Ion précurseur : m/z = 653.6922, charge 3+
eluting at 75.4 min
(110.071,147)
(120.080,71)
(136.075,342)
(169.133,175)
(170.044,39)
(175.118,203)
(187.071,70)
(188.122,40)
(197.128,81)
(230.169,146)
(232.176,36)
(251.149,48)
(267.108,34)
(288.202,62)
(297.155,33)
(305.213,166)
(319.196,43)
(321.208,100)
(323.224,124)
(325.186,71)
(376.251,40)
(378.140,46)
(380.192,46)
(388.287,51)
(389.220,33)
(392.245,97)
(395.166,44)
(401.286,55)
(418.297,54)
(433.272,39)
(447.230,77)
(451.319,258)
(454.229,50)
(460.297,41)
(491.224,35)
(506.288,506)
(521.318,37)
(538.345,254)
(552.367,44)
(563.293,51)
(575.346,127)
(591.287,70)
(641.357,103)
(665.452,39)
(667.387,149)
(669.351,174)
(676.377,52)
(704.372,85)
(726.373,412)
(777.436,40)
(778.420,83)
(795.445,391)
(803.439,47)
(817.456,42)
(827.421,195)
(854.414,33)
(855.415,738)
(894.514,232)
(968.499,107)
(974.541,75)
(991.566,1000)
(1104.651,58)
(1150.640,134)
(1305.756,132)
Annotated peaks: 991.566 y8; 855.415 b5; 506.288 b2; 726.373 b4; 795.445 y6; 136.075 Y immonium; 538.345 y4; 894.514 y7; 175.118 y1; 827.421 a5; 169.133 internal PV-28; 669.351 b3; 305.213 intact tag; 667.387 y5; 110.071 H immonium; 968.499 b6; 641.357 a3; 392.245 b1; 704.372 internal PVQEHL; 778.420 y6-17; 197.128 internal PV; 974.541 y8-17; 325.186 internal PVQ; 187.071 internal GE; 591.287 internal PVQEH; 288.202 y2; 1104.651 y9; 401.286 y3; 454.229 internal PVQE; 251.149 internal HL; 380.192 internal EHL; 395.166 internal QEH; 777.436 y6-18; 521.318 y4-17; 267.108 internal EH; 389.220 y6-18(2+)
Assignment: [TMTpro]-SNYGELPVQEHLLR
Chance of being right: 99%
Formula: C81[13C]7H140N22[15N]2O26 | Calculated monoisotopic mass: 1958.0546 Da | Share of listed intensity explained: 77% | Neutral mass: 1958.055 Da | Order taken from the database: none

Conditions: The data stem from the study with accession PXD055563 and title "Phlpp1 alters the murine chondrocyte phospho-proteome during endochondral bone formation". The sample was sourced from Mus musculus. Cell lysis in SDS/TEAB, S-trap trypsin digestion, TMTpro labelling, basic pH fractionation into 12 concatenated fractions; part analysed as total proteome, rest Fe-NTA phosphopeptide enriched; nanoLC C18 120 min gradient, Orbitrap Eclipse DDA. Conditions of this sample: material: chondrocytes; extract: total protein (unenriched); fraction: 11. Digested with trypsin.